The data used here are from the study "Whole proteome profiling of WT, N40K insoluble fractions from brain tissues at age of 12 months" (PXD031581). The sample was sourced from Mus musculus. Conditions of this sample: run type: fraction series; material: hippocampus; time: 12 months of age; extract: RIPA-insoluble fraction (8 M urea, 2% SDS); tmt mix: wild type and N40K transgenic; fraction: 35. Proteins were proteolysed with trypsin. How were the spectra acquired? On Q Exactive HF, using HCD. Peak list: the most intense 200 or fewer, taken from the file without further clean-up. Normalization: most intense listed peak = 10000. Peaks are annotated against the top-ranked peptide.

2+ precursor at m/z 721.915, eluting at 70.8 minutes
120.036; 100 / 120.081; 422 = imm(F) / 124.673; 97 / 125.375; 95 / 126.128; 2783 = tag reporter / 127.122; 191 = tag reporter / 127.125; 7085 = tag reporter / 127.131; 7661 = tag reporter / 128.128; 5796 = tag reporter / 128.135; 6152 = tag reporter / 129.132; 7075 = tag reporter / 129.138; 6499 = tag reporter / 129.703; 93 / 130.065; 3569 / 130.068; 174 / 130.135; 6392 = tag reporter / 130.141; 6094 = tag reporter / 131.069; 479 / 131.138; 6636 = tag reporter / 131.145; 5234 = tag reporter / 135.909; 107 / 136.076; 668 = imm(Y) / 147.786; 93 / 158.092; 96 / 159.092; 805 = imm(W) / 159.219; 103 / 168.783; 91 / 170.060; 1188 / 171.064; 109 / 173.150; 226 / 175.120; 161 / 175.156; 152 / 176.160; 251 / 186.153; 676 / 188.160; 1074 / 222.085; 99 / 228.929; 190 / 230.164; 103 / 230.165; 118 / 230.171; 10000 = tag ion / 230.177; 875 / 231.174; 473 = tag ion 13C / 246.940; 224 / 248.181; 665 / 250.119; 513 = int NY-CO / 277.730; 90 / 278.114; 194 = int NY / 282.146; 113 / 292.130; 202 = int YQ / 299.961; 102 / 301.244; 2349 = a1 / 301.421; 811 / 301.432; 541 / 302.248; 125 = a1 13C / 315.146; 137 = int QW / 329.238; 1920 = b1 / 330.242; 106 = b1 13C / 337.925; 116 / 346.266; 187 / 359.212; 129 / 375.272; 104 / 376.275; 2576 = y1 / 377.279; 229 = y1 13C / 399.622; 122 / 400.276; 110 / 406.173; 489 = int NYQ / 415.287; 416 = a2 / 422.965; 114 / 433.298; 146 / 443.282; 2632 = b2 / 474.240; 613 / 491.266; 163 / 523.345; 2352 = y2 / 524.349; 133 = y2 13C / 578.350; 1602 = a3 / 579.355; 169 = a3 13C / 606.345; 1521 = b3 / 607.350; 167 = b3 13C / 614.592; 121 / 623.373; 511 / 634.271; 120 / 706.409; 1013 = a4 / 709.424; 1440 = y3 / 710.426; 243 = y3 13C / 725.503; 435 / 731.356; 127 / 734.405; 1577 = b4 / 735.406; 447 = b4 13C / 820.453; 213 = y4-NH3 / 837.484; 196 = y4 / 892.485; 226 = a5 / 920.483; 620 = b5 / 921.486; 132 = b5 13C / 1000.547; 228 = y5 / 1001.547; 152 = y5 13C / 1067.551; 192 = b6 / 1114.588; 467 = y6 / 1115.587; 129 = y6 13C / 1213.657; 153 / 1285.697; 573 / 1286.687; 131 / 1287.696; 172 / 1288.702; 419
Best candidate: [TMT6plex]-VNYQWFK[TMT6plex]
Conf.: almost certain, 99%
Formula: C65[13C]8H105N13[15N]2O15
Calculated monoisotopic mass: 1441.8124 Da
Share of listed intensity explained: 86%
Protein: MAM domain-containing glycosylphosphatidylinositol anchor protein 1 (Mdga1, Q0PMG2)
Protein's organism: Mus musculus
Measured neutral mass: 1441.815 Da
Stretches of unproven order: none